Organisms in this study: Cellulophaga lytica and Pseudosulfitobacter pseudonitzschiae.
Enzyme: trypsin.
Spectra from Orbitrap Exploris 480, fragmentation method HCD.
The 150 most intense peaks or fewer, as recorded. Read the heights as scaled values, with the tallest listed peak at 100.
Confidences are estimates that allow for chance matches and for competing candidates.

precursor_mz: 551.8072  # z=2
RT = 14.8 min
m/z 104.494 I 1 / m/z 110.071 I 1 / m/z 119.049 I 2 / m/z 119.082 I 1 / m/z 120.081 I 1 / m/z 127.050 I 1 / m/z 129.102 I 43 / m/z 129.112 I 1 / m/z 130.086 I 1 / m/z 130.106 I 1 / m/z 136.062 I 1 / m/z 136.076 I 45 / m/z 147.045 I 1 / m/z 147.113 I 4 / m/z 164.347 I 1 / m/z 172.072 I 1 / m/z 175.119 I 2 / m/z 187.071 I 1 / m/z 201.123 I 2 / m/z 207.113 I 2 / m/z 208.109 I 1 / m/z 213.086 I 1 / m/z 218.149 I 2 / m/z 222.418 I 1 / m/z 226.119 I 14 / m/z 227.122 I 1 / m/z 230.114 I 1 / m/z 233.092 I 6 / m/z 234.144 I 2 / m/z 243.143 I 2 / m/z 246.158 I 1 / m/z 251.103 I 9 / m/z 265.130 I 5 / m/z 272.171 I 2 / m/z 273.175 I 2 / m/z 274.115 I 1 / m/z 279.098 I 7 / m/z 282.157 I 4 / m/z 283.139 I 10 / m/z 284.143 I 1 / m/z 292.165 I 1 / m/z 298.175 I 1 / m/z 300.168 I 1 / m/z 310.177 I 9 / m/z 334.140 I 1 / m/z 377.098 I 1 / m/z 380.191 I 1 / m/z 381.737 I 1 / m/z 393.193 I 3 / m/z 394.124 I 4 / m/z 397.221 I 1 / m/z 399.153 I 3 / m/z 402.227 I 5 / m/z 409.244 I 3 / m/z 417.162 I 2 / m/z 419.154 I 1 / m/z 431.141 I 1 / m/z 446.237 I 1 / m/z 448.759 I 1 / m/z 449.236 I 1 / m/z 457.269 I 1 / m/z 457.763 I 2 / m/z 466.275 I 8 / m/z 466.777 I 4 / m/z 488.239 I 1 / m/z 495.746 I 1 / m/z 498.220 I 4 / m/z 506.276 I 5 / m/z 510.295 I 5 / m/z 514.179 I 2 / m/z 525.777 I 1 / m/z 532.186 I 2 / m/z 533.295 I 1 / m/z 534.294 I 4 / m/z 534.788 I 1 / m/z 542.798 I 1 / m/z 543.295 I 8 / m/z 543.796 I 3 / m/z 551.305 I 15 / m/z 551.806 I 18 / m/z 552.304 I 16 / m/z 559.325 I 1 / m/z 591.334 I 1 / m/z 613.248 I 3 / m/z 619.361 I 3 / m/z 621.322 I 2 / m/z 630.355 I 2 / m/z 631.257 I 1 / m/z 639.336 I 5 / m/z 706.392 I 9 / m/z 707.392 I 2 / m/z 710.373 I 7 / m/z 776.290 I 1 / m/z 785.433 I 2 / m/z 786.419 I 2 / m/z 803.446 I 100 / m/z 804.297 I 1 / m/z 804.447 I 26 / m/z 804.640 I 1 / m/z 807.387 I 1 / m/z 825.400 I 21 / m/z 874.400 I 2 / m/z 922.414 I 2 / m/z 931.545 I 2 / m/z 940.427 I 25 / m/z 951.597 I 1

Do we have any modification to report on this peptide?
None.

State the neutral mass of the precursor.
Using (m/z − 1.00728) × 2, the mass is 1101.600 Da.

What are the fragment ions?
y1 +R (175.119); y3 +MS (393.193); y4 +I (506.276); y5 +I (619.361); y6 +S (706.392); y7 +P (803.446); y7^2 (402.227); y8 +K (931.545); y8^2 (466.275); b2 +GN (172.072); b3 +K (300.168); b4 +P (397.221); y7-H2O (785.433); y7-NH3 (786.419); y8-H2O^2 (457.269); y8-NH3^2 (457.763); b3-H2O (282.157); b3-NH3 (283.139); b4-NH3 (380.191); a3 (272.171); p-H2O^2 (542.798); p-NH3^2 (543.295); p^2 (551.806); internal PSI (298.175); imm(R) (129.112); b3-NH3 13C (284.143); y8^2 13C (466.777); p-NH3^2 13C (543.796); p^2 13C (552.304); y6 13C (707.392); y7 13C (804.447)

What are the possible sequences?
1. GNKPSIIMSR, probability 99%

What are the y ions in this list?
y1, y3, y4, y5, y6, y7 and y8.

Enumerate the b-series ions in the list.
b2, b3 and b4.

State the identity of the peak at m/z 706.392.
The peak at m/z 706.392 is the ion y6, which here means the last 6 residues (SIIMSR), charge 1+.